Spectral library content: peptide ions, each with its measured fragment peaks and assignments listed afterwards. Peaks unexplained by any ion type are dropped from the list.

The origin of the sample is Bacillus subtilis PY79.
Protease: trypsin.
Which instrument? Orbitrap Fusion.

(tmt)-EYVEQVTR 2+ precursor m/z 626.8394
101.071 7 imm. Q
158.093 13 y1-NH3
175.119 49 y1
230.171 47 whole tag
240.099 7 EQ-H2O internal
258.109 8 EQ internal
259.141 21 y2-NH3
276.168 9 y2
331.219 24 a1
357.178 8 VEQ internal
359.214 40 b1
494.283 9 a2
503.295 33 y4
522.278 55 b2
593.352 14 a3
621.346 65 b3
632.338 12 y5
722.395 13 a4
731.407 16 y6
750.389 100 b4
850.453 22 a5
878.448 91 b5
894.470 56 y7
977.516 19 b6
Confidence in the match: near certain, 99%

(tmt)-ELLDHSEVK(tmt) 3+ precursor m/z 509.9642
110.072 55 imm. H
225.099 5 HS internal
230.171 32 whole tag
331.219 4 a1
359.214 15 b1
376.277 43 y1
472.298 21 b2
475.345 27 y2
585.382 14 b3
604.388 21 y3
673.410 4 y4-H2O
691.420 38 y4
700.410 100 b4
810.473 12 y5-H2O
819.457 6 b5-H2O
828.479 5 y5
837.466 22 b5
906.490 12 b6-H2O
924.503 8 b6
1035.532 6 b7-H2O
1053.548 4 b7
Confidence in the match: near certain, 99%

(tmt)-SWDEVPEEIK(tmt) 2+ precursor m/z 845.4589
230.171 100 whole tag
289.208 11 a1
317.203 22 b1
356.146 15 PEE internal
376.276 57 y1
475.287 7 a2
489.361 25 y2
503.283 7 b2
618.310 67 b3
618.404 12 y3
719.357 25 a4
747.352 87 b4
747.443 5 y4
943.566 6 y6
1072.612 7 y7
1201.559 8 b8
Confidence in the match: near certain, 99%

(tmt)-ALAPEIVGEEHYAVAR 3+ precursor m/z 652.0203
110.071 18 imm. H
136.075 11 imm. Y
175.119 10 y1
227.103 9 PE internal
230.170 20 whole tag
301.130 3 HY internal
301.208 13 b1
386.298 4 a2
414.292 26 b2
416.262 15 y4
453.174 6 GEEH internal
485.329 83 b3
579.326 24 y5
683.431 14 a5
711.426 100 b5
716.385 32 y6
796.516 9 a6
824.510 28 b6
845.427 14 y7
974.471 8 y8
1031.492 49 y9
1130.560 27 y10
Confidence in the match: very likely, 90%